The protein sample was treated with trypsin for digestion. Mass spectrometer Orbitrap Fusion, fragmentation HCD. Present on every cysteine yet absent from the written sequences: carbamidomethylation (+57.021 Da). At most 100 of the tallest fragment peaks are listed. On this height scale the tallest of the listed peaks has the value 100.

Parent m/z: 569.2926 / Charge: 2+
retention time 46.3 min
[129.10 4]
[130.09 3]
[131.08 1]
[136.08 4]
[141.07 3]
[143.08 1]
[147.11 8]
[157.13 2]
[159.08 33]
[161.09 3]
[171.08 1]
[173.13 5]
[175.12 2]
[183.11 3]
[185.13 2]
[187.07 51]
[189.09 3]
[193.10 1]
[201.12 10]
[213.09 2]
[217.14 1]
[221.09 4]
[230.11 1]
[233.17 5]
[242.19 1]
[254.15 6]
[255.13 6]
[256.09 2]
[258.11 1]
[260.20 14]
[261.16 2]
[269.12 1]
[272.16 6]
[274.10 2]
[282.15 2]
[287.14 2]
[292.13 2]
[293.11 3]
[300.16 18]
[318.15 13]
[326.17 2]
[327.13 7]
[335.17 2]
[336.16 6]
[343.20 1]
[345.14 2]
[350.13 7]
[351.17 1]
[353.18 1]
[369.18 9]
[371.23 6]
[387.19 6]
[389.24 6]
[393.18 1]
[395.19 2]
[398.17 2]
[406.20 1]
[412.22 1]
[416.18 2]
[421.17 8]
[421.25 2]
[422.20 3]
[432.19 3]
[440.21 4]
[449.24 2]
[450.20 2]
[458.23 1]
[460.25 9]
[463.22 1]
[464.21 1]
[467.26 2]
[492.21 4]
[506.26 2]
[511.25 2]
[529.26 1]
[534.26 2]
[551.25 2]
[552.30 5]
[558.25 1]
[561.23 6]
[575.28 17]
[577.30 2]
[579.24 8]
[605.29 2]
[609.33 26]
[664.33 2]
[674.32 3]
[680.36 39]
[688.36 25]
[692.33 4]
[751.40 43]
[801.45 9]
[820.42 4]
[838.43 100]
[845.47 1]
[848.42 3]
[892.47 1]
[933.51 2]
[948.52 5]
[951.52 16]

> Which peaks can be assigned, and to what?
129.10 y1-H2O; 130.09 y1-NH3; 136.08 Imm-Y; 143.08 internal-AA; 147.11 y1; 157.13 internal-AL-CO; 159.08 a2; 173.13 internal-LS-CO; 183.11 internal-LS-H2O; 185.13 internal-AL; 187.07 b2; 193.10 internal-GY-CO; 201.12 internal-LS; 221.09 internal-GY; 230.11 internal-SAA; 242.19 y2-H2O; 260.20 y2; 272.16 a3; 282.15 b3-H2O; 287.14 internal-SAAG; 292.13 internal-AGY; 293.11 internal-YE; 300.16 b3; 343.20 internal-ALSA; 350.13 internal-GYE; 369.18 b4-H2O; 371.23 y3-H2O; 387.19 b4; 389.24 y3; 406.20 internal-YEI; 421.17 internal-AGYE; 440.21 b5-H2O; 458.23 b5; 463.22 internal-GYEI; 467.26 y9-H2O^2; 511.25 b6-H2O; 529.26 b6; 552.30 y4; 609.33 y5; 680.36 y6; 751.40 y7; 820.42 y8-H2O; 838.43 y8; 933.51 y9-H2O; 951.52 y9

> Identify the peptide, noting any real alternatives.
DALSAAGYEIK
Est. probability: 99%